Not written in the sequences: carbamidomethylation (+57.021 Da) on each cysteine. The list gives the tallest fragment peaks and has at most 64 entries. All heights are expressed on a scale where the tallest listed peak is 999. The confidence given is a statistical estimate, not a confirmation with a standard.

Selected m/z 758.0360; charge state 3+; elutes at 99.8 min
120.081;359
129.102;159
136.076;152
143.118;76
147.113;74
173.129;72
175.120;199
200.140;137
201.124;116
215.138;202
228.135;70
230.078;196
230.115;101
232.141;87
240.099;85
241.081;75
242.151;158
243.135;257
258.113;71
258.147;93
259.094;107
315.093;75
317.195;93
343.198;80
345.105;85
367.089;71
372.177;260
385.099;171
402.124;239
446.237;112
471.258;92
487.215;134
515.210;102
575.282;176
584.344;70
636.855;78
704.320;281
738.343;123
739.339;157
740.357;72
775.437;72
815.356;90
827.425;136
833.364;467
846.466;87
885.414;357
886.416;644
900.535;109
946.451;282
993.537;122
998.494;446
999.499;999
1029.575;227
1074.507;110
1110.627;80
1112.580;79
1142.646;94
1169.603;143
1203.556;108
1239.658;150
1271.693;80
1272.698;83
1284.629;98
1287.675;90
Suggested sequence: LQTQIQDLEEQLEEEEAAR [0.99]
Calculated mass: 2271.0866 Da
Precursor error: -0.2 ppm
Backbone bonds with an ion: 14 of 18
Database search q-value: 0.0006
Precursor neutral mass: 2271.086 Da
Order not fixed by the main ion series: L1-Q2, Q6-D7, L8-E9
Peak annotations:
  175.120 y1
  242.151 b2
  317.195 y3
  343.198 b3
  372.177 internal LEE
  446.237 y4
  471.258 b4
  575.282 y5
  584.344 b5
  704.320 y6
  815.356 y7-H2O
  827.425 b7
  833.364 y7
  946.451 y8
  1074.507 y9
  1203.556 y10

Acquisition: The digesting enzyme was trypsin. Spectra were acquired on Q Exactive HF.